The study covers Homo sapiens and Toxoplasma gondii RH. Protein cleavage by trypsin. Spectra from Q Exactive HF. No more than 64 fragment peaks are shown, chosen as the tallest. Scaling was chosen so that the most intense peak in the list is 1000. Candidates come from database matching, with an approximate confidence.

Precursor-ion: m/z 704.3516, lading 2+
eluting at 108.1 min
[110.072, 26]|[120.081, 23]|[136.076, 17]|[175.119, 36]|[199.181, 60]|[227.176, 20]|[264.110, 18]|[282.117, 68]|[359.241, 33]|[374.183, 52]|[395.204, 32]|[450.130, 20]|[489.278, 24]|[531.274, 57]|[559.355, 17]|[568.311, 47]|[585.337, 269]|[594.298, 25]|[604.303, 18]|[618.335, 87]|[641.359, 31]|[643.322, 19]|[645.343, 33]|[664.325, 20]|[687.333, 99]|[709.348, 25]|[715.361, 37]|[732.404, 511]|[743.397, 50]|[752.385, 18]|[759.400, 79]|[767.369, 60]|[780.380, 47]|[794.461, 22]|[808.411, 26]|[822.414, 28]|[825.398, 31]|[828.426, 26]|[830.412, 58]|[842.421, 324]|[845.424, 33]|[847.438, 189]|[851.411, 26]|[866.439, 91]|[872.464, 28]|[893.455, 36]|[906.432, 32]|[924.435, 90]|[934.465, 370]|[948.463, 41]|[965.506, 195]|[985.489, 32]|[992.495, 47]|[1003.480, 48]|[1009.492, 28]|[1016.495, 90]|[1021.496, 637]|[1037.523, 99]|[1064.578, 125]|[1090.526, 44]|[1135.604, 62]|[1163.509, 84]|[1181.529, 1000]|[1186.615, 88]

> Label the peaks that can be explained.
y1 +R: 175.119
y3 +AI: 359.241
y5 +PE: 585.337
y6 +F: 732.404
y7 +D: 847.438
y8 +S: 934.465
y9 +S: 1021.496
y10 +C[Carbamidomethyl]: 1181.529
b2 +LI: 227.176
y5-NH3: 568.311
y7-NH3: 830.412
y9-H2O: 1003.480
y10-H2O: 1163.509
a2: 199.181
internal C[Carbamidomethyl]SSD: 450.130
immonium F: 120.081

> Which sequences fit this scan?
1. LIC[Carbamidomethyl]SSDFPEAIR (very strong, 99%)

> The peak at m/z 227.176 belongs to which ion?
The signal at m/z 227.176 is annotated b2: the first 2 residues (LI), charge 1+.

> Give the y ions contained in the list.
y1, y3, y5, y6, y7, y8, y9 and y10.

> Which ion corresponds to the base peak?
mz=1181.529; ion=y10; description=the last 10 residues (CSSDFPEAIR), charge 1+